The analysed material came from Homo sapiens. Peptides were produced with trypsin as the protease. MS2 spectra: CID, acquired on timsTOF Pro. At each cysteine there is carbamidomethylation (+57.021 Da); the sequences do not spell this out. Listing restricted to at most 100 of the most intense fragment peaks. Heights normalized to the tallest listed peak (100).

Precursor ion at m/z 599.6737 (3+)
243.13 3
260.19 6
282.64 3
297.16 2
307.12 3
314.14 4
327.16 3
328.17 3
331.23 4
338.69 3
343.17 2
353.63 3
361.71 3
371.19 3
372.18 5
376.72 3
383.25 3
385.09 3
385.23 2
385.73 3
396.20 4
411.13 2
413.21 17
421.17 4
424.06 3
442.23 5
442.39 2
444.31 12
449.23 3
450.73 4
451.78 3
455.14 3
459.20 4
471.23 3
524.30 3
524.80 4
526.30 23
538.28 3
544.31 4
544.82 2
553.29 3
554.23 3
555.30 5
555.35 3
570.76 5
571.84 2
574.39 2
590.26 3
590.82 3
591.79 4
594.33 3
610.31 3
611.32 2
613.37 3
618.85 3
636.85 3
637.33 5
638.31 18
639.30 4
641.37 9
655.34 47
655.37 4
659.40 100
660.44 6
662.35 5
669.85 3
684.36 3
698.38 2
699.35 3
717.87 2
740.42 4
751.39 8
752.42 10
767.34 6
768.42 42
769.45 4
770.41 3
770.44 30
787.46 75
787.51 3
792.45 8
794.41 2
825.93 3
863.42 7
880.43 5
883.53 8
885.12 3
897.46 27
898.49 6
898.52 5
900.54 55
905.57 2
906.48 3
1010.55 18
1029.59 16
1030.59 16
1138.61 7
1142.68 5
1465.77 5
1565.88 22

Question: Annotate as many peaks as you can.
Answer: y(6) (659.40); y(7) (787.46); y(8) (900.54); b(6) (655.34); b(7) (768.42); y(7)-NH3 (770.44); b(8) (897.46); b(5) (526.30); y(14)-H2O (1565.88); b(9) (1010.55); b(6)-NH3 (638.31); b(4) (413.21); y(9) 13C (1030.59); y(9) (1029.59); y(4) (444.31); y(8)-NH3 (883.53); b(7)-NH3 (751.39); y(14)++ (792.45); b(10) (1138.61); y(2) (260.19); b(8)-NH3 (880.43); int QALE (442.23); int EIE (372.18); b(6)-H2O (637.33); y(10) (1142.68); y(7)-H2O (769.45); a(7) (740.42); y(3) (331.23); b(4)-NH3 (396.20); y(5)-NH3 (555.35); int ELQ (371.19); int LE (243.13); y(7)-H2O++ (385.23); y(10)++ (571.84)

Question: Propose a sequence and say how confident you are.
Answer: NVQALEIELQSQLALK
Probability correct: 0.99

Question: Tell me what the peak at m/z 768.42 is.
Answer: The ion at m/z 768.42 is b(7), corresponding to the first 7 residues (NVQALEI), charge 1+.